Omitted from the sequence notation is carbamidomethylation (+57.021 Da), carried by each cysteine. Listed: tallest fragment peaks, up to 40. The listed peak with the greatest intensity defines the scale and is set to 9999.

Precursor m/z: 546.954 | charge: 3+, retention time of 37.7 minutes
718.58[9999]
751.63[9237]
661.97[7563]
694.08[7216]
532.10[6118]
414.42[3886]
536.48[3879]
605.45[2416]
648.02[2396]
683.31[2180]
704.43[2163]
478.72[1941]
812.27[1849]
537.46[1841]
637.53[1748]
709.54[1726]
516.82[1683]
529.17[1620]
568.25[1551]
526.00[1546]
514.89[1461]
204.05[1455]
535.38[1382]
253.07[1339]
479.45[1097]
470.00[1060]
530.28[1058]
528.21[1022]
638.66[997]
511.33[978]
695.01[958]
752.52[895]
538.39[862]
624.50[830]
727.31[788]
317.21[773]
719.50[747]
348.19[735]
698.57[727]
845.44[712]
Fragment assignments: none made
Best hit: no confident match
Measured neutral mass: 1637.840 Da

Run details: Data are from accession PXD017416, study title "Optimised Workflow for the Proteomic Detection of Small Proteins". The sample originates from Bacillus subtilis subsp. subtilis str. 168. Sample details: strain: 168 trp+; material: cells (intracellular proteins); extract: Lys-C digest; method: LTQ Orbitrap Elite, CID. The spectra were recorded with CID fragmentation. Fragment tolerance: 0.5 m/z.